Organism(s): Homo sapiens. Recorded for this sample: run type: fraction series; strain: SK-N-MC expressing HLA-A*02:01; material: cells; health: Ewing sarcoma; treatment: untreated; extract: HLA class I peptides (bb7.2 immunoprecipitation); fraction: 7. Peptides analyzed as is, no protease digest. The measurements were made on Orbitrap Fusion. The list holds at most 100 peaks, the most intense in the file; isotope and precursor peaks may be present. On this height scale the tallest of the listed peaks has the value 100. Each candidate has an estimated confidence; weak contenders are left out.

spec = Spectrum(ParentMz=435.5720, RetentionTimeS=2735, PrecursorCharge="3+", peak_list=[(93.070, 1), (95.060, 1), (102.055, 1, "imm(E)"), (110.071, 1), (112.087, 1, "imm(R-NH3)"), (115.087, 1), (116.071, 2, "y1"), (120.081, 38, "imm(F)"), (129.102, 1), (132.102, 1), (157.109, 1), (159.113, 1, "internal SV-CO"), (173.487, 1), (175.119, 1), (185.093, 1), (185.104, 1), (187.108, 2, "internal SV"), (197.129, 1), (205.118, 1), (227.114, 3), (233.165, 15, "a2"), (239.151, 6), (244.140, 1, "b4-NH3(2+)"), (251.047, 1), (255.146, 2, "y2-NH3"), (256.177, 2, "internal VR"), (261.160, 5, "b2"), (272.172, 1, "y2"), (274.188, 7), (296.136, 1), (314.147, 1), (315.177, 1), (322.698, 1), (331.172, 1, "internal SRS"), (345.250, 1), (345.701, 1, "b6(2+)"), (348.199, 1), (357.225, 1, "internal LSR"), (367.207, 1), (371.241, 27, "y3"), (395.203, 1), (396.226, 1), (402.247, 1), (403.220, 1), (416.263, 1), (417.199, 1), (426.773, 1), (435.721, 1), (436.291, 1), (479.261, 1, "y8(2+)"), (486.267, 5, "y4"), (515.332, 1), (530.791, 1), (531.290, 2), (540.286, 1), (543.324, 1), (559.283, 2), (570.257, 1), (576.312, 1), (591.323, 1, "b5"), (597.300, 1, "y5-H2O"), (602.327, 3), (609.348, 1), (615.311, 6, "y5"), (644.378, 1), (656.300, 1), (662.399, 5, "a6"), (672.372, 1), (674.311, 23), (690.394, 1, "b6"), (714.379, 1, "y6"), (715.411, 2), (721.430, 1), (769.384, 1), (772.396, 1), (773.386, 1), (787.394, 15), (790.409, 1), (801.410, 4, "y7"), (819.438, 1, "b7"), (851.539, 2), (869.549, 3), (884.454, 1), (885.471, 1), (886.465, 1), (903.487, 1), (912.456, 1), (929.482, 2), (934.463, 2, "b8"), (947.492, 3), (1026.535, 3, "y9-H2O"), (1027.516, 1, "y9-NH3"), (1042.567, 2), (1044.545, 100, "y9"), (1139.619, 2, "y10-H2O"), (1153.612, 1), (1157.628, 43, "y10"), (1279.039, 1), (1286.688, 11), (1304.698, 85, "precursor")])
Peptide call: FLSRSVEDVRP, probability 99%
Calculated mass: 1303.6884 Da
Error: +4.4 ppm
Matched intensity: 75%
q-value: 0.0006
From protein: Protein PRRC2C (PRRC2C, Q9Y520)
Protein positions: 874-884
Precursor neutral mass: 1303.694 Da